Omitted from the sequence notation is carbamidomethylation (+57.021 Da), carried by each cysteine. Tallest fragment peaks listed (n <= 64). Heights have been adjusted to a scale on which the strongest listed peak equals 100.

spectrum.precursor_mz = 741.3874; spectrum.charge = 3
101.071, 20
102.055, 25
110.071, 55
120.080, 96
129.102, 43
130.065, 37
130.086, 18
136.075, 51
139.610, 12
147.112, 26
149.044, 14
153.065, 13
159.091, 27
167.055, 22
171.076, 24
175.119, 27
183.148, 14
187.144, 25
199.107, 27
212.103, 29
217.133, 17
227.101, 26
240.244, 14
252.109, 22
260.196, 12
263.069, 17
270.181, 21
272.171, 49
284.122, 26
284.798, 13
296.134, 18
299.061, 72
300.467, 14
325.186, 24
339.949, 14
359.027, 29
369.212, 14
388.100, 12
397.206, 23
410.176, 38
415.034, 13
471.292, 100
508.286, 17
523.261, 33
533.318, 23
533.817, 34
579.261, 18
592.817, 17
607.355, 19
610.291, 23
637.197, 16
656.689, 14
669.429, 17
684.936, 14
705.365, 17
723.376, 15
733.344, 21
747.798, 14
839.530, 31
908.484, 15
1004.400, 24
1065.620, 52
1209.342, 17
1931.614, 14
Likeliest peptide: ASHNISIAM[Oxidation]DTPEGLVVPNIK
Match probability: 0.99
Other contenders: nothing close
PTMs: oxidation on M9; Calculated mass: 2221.1413 Da; Precursor mass error: -0.4 ppm; Share of listed intensity explained: 40%; Backbone bonds with an ion: 11 of 20; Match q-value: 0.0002; Stretches of unproven order: A1-H3, A8-T11, P12-E13, G14-L15, P18-N19
Interpreted peaks: y1+ = 147.112 | y2+ = 260.196 | y4+ = 471.292 | y6+ = 669.429 | y8+ = 839.530 | y10+ = 1065.620 | y10++ = 533.318 | b3+ = 296.134 | b4+ = 410.176 | b5+ = 523.261 | b6+ = 610.291 | b7+ = 723.376 | b11++ = 579.261 | y1-H2O+ = 129.102 | y1-NH3+ = 130.086 | b7-H2O+ = 705.365 | internal GLV = 270.181 | internal PEG = 284.122 | internal PNI = 325.186 | internal PEGL = 397.206 | immonium E = 102.055 | immonium H = 110.071

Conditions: The sample was taken from Brugia malayi. Recorded for this sample: material: whole worms; time: adult male; treatment: PNGase F deglycosylation in 18O water; extract: total tryptic peptides (no enrichment). The peptides come from proteins digested with trypsin. Recorded on Q Exactive.